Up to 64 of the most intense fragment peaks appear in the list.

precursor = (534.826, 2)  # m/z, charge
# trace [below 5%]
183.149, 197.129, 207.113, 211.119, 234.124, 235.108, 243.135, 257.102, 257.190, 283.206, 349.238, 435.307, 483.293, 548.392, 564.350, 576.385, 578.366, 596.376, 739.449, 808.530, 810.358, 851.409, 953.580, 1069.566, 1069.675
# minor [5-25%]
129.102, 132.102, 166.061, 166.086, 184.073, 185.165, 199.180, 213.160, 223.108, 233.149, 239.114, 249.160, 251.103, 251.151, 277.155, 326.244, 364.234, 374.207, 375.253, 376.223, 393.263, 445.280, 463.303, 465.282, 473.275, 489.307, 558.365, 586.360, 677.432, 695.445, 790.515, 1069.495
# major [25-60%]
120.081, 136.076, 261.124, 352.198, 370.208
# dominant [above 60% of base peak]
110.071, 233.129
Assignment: PYLVLIHTL (moderate); alternatively PYLVLLHTL (very low)
Mass alone cannot separate the I and L versions.
Neutral mass: 1067.637 Da
Peaks accounted for, taking the likeliest candidate:
- 233.129: a2
- 110.071: immonium H
- 136.076: immonium Y
- 261.124: b2
- 352.198: y3-18
- 370.208: y3
- 374.207: b3
- 239.114: internal HT
- 213.160: internal LV
- 376.223: internal YLV
- 326.244: internal LVL
- 251.151: internal IH
- 277.155: internal YL
- 473.275: b4
- 677.432: y6-18
- 586.360: b5
- 465.282: y4-18
- 249.160: internal YL-28
- 185.165: internal LV-28
- 364.234: internal LIH
- 695.445: y6
- 489.307: internal YLVL
- 233.149: y2
- 790.515: y7-18
- 132.102: y1
- 463.303: internal VLIH
- 445.280: a4
- 558.365: a5
- 578.366: y5-18
- 596.376: y5
- 808.530: y7
- 211.119: internal HT-28
- 483.293: y4
- 953.580: y8-18

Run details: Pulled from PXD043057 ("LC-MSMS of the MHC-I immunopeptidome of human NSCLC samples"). In terms of species, the sample is from Homo sapiens. Sample details: material: lung tumor tissue; clinical group: non-small cell lung carcinoma; extract: MHC class I immunoprecipitation (W6/32), eluted peptides. Digestion protocol: none (no protease). Spectra were acquired on orbitrap.